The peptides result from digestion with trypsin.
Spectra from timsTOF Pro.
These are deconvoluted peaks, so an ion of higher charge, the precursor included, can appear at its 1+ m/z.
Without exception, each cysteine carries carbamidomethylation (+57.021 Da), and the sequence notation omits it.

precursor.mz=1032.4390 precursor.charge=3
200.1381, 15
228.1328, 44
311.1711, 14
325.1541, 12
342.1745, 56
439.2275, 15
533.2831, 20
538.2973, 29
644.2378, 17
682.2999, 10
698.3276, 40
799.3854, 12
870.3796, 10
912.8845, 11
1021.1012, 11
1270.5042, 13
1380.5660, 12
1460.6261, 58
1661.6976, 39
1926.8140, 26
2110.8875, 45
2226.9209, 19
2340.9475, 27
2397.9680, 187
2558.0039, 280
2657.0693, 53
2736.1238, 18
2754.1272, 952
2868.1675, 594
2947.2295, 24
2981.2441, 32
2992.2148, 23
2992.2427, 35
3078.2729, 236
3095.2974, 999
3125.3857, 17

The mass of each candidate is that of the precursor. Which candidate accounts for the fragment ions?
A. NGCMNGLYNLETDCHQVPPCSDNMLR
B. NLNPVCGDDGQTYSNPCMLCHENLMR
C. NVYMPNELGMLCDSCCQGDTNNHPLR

B fits best. Matched ions (b and y): 2 for A, 19 for B and 1 for C.

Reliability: 99%
Identified fragments:
m/z 200.1381: a(2)
m/z 228.1328: b(2)
m/z 311.1711: internal NPV
m/z 325.1541: b(3)-NH3
m/z 342.1745: b(3)
m/z 439.2275: b(4)
m/z 533.2831: y(4)
m/z 538.2973: b(5)
m/z 644.2378: internal PVCGDD
m/z 698.3276: b(6)
m/z 799.3854: y(6)
m/z 870.3796: b(8)
m/z 912.8845: y(14)^2
m/z 1270.5042: y(21)-H2O^2
m/z 1460.6261: y(11)
m/z 1661.6976: y(13)
m/z 2110.8875: y(17)
m/z 2340.9475: y(19)
m/z 2397.9680: y(20)
m/z 2558.0039: y(21)
m/z 2657.0693: y(22)
m/z 2736.1238: y(23)-H2O
m/z 2754.1272: y(23)
m/z 2868.1675: y(24)
m/z 2981.2441: y(25)
m/z 3095.2974: prec